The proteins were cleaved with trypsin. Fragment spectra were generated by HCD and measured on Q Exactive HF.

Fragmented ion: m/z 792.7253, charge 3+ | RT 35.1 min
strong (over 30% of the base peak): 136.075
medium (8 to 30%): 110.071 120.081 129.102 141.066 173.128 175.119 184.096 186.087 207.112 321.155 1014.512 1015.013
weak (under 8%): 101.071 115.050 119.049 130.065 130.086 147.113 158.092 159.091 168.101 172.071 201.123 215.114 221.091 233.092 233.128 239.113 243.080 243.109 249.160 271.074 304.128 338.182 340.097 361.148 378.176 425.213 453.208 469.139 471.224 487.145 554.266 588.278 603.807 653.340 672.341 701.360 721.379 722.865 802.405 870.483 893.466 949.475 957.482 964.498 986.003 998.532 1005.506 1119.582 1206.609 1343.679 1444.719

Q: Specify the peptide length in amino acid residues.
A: It has 22 residues.

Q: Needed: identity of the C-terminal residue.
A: R, that is, arginine.

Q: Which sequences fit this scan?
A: GGAYGGGAK[+100.0160]LTHSGIFTLYSYR, almost certain, 99%

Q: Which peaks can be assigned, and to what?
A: 110.071: imm(H), 115.050: b(2), 120.081: imm(F), 136.075: imm(Y), 158.092: a(3), 172.071: internal GGG, 175.119: y(1), 186.087: b(3), 221.091: internal YG, 239.113: internal TH, 243.109: internal GGGA, 321.155: y(2)-NH3, 338.182: y(2), 425.213: y(3), 588.278: y(4), 603.807: y(10)++, 672.341: y(11)++, 701.360: y(5), 722.865: y(12)++, 802.405: y(6), 893.466: y(14)++, 949.475: y(7), 957.482: y(16)++, 986.003: y(17)++, 1005.506: y(18)-H2O++, 1014.512: y(18)++, 1015.013: y(18)++ iso1, 1119.582: y(9), 1206.609: y(10), 1343.679: y(11), 1444.719: y(12)